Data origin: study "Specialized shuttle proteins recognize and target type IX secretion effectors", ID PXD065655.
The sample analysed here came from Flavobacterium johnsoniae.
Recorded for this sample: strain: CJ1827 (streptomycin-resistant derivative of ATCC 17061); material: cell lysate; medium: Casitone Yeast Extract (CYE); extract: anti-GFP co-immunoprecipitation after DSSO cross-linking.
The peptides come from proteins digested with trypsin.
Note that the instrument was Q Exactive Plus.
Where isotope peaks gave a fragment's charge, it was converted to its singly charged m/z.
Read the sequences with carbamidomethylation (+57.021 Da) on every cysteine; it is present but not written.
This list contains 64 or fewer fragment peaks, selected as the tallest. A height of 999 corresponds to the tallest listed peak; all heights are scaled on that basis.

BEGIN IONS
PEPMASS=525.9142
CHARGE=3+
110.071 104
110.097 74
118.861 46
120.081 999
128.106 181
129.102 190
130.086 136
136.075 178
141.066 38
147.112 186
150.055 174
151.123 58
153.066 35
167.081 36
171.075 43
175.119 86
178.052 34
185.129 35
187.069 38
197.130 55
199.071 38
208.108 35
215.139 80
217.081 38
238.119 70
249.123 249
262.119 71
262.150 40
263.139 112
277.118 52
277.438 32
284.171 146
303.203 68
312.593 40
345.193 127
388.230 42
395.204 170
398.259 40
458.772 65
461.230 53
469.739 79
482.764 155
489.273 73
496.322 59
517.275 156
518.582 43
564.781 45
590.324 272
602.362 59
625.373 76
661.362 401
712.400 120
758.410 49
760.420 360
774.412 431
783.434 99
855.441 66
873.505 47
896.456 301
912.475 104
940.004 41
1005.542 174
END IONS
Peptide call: EGFNSEEASEVIHK, probability 0.99
PTMs: none
Formula: C67H102N18O26
Fragment assignments: [(110.071, "Imm-H"), (120.081, "Imm-F"), (129.102, "y1-18"), (130.086, "y1-17"), (147.112, "y1"), (187.069, "b2"), (284.171, "y2"), (496.322, "y4"), (564.781, "y10^2+"), (712.400, "y6"), (783.434, "y7"), (912.475, "y8")]